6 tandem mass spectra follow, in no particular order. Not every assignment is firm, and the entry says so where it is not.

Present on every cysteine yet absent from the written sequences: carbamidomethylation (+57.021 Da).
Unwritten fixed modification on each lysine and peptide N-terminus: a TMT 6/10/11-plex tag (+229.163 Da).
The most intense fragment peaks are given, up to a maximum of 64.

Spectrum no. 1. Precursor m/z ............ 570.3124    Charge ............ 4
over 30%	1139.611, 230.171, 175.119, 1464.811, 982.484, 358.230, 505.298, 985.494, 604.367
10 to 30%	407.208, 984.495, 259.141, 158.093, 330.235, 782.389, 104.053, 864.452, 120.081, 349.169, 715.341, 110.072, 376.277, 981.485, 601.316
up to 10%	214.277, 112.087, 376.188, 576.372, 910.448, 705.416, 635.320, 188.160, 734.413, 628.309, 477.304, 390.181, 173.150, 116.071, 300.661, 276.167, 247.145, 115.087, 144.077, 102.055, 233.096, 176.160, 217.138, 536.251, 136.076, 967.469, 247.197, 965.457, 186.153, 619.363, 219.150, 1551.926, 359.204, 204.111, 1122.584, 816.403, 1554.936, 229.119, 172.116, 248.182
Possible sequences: unknown

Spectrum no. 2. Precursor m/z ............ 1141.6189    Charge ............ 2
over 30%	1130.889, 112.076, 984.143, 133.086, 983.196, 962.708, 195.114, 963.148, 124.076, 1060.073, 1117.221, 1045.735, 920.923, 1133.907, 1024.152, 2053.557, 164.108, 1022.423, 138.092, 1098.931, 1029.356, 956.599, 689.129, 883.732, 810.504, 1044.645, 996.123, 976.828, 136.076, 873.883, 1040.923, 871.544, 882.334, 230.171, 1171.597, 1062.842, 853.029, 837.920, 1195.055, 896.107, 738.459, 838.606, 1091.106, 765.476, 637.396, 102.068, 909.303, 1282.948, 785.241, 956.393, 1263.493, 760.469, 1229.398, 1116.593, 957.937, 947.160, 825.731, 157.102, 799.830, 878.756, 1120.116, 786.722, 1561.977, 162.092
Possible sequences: none found

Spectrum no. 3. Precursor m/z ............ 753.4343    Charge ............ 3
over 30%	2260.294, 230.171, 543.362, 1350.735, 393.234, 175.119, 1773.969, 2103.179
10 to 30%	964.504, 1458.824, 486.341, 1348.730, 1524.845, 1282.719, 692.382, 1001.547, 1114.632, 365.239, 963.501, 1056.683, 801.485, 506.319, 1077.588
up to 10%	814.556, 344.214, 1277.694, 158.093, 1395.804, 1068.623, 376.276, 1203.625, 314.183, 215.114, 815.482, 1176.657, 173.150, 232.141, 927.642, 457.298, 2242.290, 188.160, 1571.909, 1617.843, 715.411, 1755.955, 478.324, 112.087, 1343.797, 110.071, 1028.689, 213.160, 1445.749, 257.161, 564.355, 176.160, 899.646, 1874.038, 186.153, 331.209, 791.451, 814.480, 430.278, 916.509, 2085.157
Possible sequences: unknown

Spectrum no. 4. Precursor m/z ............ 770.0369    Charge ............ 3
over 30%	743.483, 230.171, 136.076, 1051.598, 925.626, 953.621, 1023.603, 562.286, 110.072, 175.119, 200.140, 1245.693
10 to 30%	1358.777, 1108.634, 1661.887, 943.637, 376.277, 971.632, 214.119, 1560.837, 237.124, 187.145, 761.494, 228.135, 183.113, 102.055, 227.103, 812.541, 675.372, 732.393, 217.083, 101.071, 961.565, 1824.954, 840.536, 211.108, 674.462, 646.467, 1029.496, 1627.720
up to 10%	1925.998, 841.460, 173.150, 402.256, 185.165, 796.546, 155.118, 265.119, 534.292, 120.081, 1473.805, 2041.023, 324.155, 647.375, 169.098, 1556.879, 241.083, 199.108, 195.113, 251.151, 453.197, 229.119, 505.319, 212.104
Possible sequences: unassigned

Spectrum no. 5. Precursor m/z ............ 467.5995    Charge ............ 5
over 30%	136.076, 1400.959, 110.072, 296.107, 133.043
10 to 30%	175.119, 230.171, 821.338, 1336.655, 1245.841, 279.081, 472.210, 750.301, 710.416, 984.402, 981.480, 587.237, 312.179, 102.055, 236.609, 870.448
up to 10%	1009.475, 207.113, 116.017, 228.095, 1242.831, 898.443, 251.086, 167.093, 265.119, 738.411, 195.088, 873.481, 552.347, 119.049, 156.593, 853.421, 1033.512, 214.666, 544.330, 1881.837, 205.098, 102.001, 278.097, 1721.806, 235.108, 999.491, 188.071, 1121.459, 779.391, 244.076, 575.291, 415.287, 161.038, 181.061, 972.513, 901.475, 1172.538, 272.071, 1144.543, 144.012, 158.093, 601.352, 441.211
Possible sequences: unidentified

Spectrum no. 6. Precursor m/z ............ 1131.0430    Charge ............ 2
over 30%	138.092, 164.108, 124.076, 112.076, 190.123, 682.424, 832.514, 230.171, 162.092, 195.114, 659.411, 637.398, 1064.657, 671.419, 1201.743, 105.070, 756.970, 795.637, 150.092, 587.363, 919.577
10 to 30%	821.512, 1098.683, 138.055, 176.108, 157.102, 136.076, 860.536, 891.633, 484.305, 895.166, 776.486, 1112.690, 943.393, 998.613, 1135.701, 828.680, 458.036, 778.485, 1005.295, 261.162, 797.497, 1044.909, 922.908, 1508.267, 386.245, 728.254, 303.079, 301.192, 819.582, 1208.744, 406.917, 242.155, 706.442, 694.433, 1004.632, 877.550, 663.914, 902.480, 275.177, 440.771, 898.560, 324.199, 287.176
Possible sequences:
1) FQEVFM(ox)EHMSNMEK (20%)
2) FQEVFMEHM(ox)SNMEK (10%)
3) FQEVFMEHMSNM(ox)EK (5%)
The peaks do not settle the modification site.
Peak identities, taking the likeliest candidate:
whole tag: 230.171
b(13)++: 943.393

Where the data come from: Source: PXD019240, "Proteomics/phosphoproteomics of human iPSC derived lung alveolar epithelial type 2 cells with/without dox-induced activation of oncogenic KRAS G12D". Sample from Homo sapiens. Human iPSC-derived alveolar epithelial type 2 cells (iAEC2s) engineered with a doxycycline-inducible oncogenic KRAS G12D cassette were used to model the earliest events of lung adenocarcinoma initiation. Dox-exposed and vehicle-exposed cells were compared by TMT-labelled deep proteomics and phosphoproteomics; all eight samples were pooled in one TMT set, so every run holds both conditions. Enzyme used for proteolysis: trypsin. Instrument for these spectra: Q Exactive HF-X. Peaks come from MaxQuant's processed lists, in which most multiply charged fragments are given as 1+.